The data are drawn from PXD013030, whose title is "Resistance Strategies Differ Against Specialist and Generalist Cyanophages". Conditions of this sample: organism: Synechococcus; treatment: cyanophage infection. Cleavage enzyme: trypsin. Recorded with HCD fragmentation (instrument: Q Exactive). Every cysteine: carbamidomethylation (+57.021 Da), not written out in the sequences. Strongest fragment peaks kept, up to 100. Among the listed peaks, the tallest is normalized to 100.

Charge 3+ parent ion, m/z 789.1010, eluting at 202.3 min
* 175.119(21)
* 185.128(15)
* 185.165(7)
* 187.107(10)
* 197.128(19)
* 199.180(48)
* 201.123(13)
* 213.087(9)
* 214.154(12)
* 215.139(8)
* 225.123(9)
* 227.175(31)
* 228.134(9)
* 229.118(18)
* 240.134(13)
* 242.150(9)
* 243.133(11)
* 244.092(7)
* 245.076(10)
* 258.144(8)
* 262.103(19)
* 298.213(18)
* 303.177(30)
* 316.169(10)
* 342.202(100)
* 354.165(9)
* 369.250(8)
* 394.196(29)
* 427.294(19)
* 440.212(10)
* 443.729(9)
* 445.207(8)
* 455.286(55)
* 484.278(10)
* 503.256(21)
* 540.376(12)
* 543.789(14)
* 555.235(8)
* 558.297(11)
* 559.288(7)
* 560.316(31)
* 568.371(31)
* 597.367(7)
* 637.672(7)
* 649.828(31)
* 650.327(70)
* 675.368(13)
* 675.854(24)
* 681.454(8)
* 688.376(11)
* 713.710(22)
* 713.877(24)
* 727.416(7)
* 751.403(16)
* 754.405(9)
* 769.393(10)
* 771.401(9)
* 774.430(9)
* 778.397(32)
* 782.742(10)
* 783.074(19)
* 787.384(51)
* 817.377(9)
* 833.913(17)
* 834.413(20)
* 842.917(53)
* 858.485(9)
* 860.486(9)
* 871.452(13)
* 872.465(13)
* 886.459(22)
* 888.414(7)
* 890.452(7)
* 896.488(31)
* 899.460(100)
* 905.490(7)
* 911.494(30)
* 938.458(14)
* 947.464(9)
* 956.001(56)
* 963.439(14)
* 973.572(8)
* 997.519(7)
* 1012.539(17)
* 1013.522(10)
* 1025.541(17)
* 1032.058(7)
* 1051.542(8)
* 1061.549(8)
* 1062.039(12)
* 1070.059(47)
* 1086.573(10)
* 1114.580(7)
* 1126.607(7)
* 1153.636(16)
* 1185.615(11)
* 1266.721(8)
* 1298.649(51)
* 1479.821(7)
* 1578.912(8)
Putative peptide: LLDLLLEEKPDSIVHFAEQR
Match confidence: probable, 90%
Also possible: n/a
Mods: none
Chemical formula: C107H173N27O33
Monoisotopic mass: 2364.2689 Da
Mass error: +5.2 ppm
Share of listed intensity explained: 66%
Backbone bonds with an ion: 16 of 19
Order not shown by the fragments: P10-D11, S12-I13, A17-E18
Labelled peaks: 342.202 b(3) | 899.460 y(15)²⁺ | 650.327 y(5) | 956.001 y(16)²⁺ | 455.286 b(4) | 842.917 y(14)²⁺ | 787.384 y(6) | 1298.649 y(11) | 199.180 a(2) | 1070.059 y(18)²⁺ | 778.397 y(13)²⁺ | 649.828 y(11)²⁺ | 227.175 b(2) | 568.371 b(5) | 303.177 y(2) | 394.196 y(6)²⁺ | 713.877 y(12)²⁺ | 713.710 y(18)³⁺ | 886.459 y(7) | 503.256 y(4) | 175.119 y(1) | 834.413 y(14)-H2O²⁺ M+1 | 427.294 a(4) | 229.118 int. LD | 1012.539 y(17)²⁺ | 833.913 y(14)-H2O²⁺ | 751.403 y(19)³⁺ | 543.789 y(9)²⁺ | 240.134 int. EK-H2O | 201.123 int. SI | 675.368 b(12)-NH3²⁺ | 540.376 a(5) | 243.133 int. LE | 1086.573 y(9) | 769.393 y(13)-H2O²⁺ | 225.123 int. LE-H2O | 858.485 b(15)²⁺ | 213.087 int. PD | 443.729 y(7)²⁺ | 681.454 b(6) | 258.144 int. EK | 215.139 int. LE-CO | 1061.549 y(18)-NH3²⁺ | 1578.912 b(14) | 1126.607 y(19)²⁺ | 890.452 y(15)-H2O²⁺ | 1032.058 b(18)²⁺ | 1479.821 b(13)